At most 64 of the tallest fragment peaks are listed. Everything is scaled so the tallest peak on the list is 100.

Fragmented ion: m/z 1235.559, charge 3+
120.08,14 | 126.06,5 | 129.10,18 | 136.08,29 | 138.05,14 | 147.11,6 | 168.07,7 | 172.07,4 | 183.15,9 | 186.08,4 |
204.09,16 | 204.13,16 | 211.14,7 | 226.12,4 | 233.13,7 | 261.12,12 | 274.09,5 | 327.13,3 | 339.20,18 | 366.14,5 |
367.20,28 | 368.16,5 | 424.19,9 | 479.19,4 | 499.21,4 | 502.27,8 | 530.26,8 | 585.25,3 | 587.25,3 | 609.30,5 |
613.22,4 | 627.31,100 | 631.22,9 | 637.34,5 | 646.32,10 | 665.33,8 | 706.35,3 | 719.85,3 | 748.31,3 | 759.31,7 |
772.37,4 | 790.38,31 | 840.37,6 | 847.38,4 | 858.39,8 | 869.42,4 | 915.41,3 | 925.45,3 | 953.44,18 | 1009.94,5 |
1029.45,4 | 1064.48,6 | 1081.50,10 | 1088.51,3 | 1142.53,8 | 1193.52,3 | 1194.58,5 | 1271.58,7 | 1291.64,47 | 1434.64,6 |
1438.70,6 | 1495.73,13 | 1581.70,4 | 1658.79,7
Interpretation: DEDK(fo)DKVGNIEYFGMGGYYGFPLQYYPYYGK [70%]; alternatively DEDKDK(fo)VGNIEYFGMGGYYGFPLQYYPYYGK [10%]; alternatively (fo)-DEDKDKVGNIEYFGMGGYYGFPLQYYPYYGK [5%]
The fragments leave the site open.
Taxon: Mus musculus
Measured neutral mass: 3703.655 Da
Interpreted peaks (top candidate): 120.08: Imm-F, 129.10: y1-H2O, 136.08: Imm-Y, 147.11: y1, 172.07: GN internal, 183.15: PL-CO internal, 204.13: y2, 211.14: PL internal, 233.13: YP-CO internal, 261.12: YP internal, 327.13: YY internal, 339.20: PLQ internal, 367.20: y3, 424.19: YYP internal, 502.27: PLQY internal, 530.26: y4, 587.25: YYPY internal, 627.31: y5, 631.22: b5, 646.32: y10(2+), 665.33: PLQYY internal, 719.85: y11(2+), 759.31: b6, 790.38: y6, 840.37: b7-H2O, 858.39: b7, 915.41: b8, 953.44: y7, 1029.45: b9, 1064.48: y8-NH3, 1081.50: y8, 1142.53: b10, 1194.58: y9, 1271.58: b11, 1291.64: y10, 1434.64: b12, 1438.70: y11, 1495.73: y12, 1581.70: b13, 1658.79: y13

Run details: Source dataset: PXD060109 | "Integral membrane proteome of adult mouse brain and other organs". This one is from Mus musculus. The sample: genotype: wild type; material: forebrain; extract: integral membrane fraction (carbonate-extracted); time: adult. Proteins were subjected to digestion with trypsin.